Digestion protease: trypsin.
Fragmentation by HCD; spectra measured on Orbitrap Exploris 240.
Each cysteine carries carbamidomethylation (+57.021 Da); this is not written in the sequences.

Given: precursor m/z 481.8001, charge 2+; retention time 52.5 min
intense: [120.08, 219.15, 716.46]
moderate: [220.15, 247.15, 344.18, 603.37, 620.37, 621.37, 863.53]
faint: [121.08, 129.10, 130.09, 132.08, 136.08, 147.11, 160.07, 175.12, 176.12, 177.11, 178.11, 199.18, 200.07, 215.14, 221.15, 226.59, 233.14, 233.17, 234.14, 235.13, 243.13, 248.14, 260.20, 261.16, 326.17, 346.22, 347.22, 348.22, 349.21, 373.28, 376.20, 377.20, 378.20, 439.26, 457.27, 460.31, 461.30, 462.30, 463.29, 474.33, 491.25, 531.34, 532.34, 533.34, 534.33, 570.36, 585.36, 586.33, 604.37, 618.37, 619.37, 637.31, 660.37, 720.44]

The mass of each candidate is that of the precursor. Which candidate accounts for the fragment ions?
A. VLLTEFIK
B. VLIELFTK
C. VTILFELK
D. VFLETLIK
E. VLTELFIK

Answer: D
Matched b and y ions by option: 3 for A, 2 for B, 3 for C, 8 for D and 3 for E.

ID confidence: almost certain, 99%
Ion assignments: 120.08 F immonium, 129.10 y(1)-H2O, 130.09 y(1)-NH3, 147.11 y(1), 215.14 internal-TL, 219.15 a(2), 233.17 internal-FL-CO, 243.13 internal-LE, 247.15 b(2), 260.20 y(2), 261.16 internal-FL, 326.17 internal-LET-H2O, 344.18 internal-LET, 373.28 y(3), 457.27 internal-LETL, 474.33 y(4), 491.25 internal-FLET, 585.36 y(5)-H2O, 603.37 y(5), 716.46 y(6), 863.53 y(7)